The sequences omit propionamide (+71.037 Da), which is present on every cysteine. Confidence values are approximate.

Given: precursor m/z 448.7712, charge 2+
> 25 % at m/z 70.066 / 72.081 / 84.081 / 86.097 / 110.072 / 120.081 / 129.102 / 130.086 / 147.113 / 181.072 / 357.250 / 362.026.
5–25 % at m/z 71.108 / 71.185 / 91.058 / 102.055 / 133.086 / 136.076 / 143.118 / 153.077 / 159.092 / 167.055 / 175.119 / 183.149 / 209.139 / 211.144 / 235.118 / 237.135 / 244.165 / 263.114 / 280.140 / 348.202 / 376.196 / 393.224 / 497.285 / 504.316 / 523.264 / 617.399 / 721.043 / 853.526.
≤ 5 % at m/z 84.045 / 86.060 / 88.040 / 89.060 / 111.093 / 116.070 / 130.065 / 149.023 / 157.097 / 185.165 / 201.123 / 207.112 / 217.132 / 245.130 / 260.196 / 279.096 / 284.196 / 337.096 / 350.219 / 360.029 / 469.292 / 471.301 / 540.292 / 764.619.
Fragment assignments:
147.11,y1 +K
260.20,y2 +L
357.25,y3 +P
504.32,y4 +F
617.40,y5 +L
181.07,b1 +[Carbamyl]-H
280.14,b2 +V
393.22,b3 +L
540.29,b4 +F
129.10,y1-H2O
130.09,y1-NH3
153.08,a1
183.15,int. PL-CO
211.14,int. PL
217.13,int. FP-CO
245.13,int. FP
70.07,P immonium
72.08,V immonium
84.08,K-NH3 immonium
86.10,L/I immonium
110.07,H immonium
120.08,F immonium
Sequences that fit: {"[Carbamyl]-HVLFPLK": 0.85}
Mods: carbamylation on the N-terminus
Formula: C44H69N11O9
Precursor mass error: -0.1 ppm
Intensity explained: 65%
Bond coverage: 6 of 6
Species: Homo sapiens

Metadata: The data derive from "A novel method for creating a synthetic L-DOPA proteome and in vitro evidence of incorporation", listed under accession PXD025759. The specimen is from Homo sapiens. Proof-of-concept study creating L-DOPA-containing peptides by enzymatic tyrosinase conversion of a whole-proteome digest, to support detection of L-DOPA misincorporation into proteins. A pooled digest of untreated SH-SY5Y neuroblastoma cells was analysed unconverted and after tyrosinase conversion at three enzyme-to-peptide ratios. Sample details: strain: SH-SY5Y; material: cell lysate tryptic digest (pooled, untreated cells); treatment: tyrosinase conversion; dose: tyrosinase:peptide 1:1. Proteins were subjected to digestion with trypsin. Mass spectrometer: Q Exactive.